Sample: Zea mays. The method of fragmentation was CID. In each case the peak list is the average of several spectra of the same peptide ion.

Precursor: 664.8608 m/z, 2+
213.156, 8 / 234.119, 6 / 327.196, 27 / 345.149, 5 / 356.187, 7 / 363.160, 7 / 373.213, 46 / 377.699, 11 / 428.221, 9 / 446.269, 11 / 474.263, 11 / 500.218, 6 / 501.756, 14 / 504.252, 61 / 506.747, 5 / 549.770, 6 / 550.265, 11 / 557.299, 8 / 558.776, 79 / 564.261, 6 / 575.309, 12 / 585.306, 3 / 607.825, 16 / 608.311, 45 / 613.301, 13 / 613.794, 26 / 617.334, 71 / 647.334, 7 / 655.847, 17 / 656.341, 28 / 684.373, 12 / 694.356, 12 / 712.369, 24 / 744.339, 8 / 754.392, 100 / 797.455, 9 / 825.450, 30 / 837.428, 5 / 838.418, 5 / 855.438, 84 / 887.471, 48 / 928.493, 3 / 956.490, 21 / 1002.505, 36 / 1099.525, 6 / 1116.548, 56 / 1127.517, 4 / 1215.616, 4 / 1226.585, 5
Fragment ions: 373.213 -> y(3) +PTR | 504.252 -> y(4) +M | 617.334 -> y(5) +L | 754.392 -> y(6) +H | 377.699 -> y(6)++ | 855.438 -> y(7) +T | 428.221 -> y(7)++ | 1002.505 -> y(8) +F | 501.756 -> y(8)++ | 1116.548 -> y(9) +N | 558.776 -> y(9)++ | 1215.616 -> y(10) +V | 608.311 -> y(10)++ | 213.156 -> b(2) +LV | 327.196 -> b(3) +N | 474.263 -> b(4) +F | 575.309 -> b(5) +T | 712.369 -> b(6) +H | 825.450 -> b(7) +L | 956.490 -> b(8) +M | 356.187 -> y(3)-NH3 | 837.428 -> y(7)-H2O | 838.418 -> y(7)-NH3 | 1099.525 -> y(9)-NH3 | 549.770 -> y(9)-H2O++ | 550.265 -> y(9)-NH3++ | 557.299 -> b(5)-H2O | 694.356 -> b(6)-H2O | 446.269 -> a(4) | 684.373 -> a(6) | 797.455 -> a(7) | 928.493 -> a(8) | 655.847 -> parent-H2O++ | 656.341 -> parent-NH3++ | 345.149 -> int. NFT-H2O | 363.160 -> int. NFT | 500.218 -> int. NFTH
Best match: LVNFTHLMPTR
Conf.: 0.99
Modifications: none | Stretches of unproven order: P9-R11